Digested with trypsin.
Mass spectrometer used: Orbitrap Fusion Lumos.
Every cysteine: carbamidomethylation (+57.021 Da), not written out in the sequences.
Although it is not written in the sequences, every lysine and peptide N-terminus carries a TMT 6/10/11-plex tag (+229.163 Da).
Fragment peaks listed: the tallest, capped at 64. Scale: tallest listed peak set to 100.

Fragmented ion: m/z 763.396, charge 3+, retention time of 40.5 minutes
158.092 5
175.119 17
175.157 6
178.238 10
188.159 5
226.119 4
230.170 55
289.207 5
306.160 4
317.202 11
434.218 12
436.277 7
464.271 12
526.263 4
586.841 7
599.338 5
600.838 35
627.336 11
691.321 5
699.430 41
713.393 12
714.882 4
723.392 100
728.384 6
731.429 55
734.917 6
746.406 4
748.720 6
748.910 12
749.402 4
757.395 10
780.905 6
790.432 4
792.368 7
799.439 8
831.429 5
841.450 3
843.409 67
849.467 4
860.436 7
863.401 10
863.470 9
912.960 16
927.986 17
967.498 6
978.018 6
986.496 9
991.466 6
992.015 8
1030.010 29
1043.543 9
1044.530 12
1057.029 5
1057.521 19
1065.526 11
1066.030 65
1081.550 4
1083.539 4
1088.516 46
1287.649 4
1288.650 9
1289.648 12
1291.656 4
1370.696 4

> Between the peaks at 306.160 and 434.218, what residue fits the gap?
It works out to 128.058, which fits glutamine (Q) (residue mass 128.059).

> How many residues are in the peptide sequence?
15 residues in total.

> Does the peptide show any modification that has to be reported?
No, none to report.

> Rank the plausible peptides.
SFYTDKPQATQEQMR [99%]

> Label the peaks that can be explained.
ion	m/z
y1-NH3	158.09
y1	175.12
PQ internal	226.12
tag ion	230.17
a1	289.21
y2	306.16
b1	317.20
y3	434.22
a2	436.28
b2	464.27
PQATQ internal	526.26
a3	599.34
b6²⁺	600.84
b3	627.34
y5	691.32
b8²⁺	713.39
y10-NH3²⁺	714.88
y10²⁺	723.39
b4	728.38
b9²⁺	748.91
precursor-H2O³⁺	757.40
y11²⁺	780.91
b10-H2O²⁺	790.43
y6	792.37
b10²⁺	799.44
y12²⁺	831.43
b5	843.41
y7	863.40
b11²⁺	863.47
y13²⁺	912.96
b12²⁺	927.99
y14²⁺	986.50
y8	991.47
b13²⁺	992.02
y9	1088.52

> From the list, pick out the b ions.
b1, b2, b3, b4, b5, b6, b8, b9, b10, b11, b12 and b13.

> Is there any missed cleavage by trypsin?
None present.

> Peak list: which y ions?
y1, y2, y3, y5, y6, y7, y8, y9, y10, y11, y12, y13 and y14.